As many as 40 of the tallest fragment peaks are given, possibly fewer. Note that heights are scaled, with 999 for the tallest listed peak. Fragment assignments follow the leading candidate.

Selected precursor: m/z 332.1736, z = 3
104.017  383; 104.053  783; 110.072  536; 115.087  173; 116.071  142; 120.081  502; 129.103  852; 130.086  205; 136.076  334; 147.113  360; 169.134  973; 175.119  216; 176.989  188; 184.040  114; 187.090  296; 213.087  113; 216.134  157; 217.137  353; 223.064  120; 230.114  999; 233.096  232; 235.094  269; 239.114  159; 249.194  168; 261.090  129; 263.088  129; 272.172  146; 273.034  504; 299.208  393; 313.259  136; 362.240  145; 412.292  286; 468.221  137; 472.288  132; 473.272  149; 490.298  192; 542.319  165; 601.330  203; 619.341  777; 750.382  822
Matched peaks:
* 104.053 = M immonium
* 129.103 = y1-H2O
* 130.086 = y1-NH3
* 147.113 = y1
* 217.137 = a2
* 362.240 = y3
* 472.288 = y4-H2O
* 473.272 = y4-NH3
* 490.298 = y4
* 601.330 = y5-H2O
* 619.341 = y5
* 750.382 = y6
Proposed peptides: {"LMMEQSKK": "99%"}
Formula: C41H75N11O13S2 | Precursor error: +0.2 ppm | Intensity explained: 38% | Cleavages seen: 5 of 7 | Order not fixed by the main ion series: L1-M2, S6-K7

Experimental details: The material is from Mus musculus. Proteins were subjected to digestion with trypsin. Acquisition was done on Q Exactive HF. Fragments with a clear isotope pattern were recalculated as singly charged ions.